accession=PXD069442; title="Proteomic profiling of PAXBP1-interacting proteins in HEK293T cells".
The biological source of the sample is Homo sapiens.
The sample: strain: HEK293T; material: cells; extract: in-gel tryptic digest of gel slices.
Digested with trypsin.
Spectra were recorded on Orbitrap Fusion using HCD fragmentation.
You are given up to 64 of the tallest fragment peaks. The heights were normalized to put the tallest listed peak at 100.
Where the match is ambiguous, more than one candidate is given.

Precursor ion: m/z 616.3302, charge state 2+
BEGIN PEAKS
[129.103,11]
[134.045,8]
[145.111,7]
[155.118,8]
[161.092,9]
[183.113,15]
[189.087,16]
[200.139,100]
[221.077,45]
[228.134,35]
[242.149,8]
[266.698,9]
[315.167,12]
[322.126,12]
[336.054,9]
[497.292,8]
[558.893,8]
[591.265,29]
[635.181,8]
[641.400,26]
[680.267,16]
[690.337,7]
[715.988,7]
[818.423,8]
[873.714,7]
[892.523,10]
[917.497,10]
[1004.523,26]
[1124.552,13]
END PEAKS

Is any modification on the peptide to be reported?
No, none.

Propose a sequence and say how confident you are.
NLSVKVPATTSD
Confidence: almost certain

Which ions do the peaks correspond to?
y1 (134.045), int. TS-CO (161.092), int. TS (189.087), a2 (200.139), y2 (221.077), b2 (228.134), b3 (315.167), y3 (322.126), b10-H2O^2+ (497.292), y6 (591.265), b6 (641.400), y7 (690.337), y8 (818.423), b9-H2O (892.523), y9 (917.497), y10 (1004.523)

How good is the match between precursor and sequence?
With a calculated m/z of 616.3301, the error comes to +0.2 ppm.

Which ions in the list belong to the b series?
b2, b3 and b6.

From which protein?
Protein Hook homolog 1 (HOOK1, Q9UJC3), residues 717 to 728.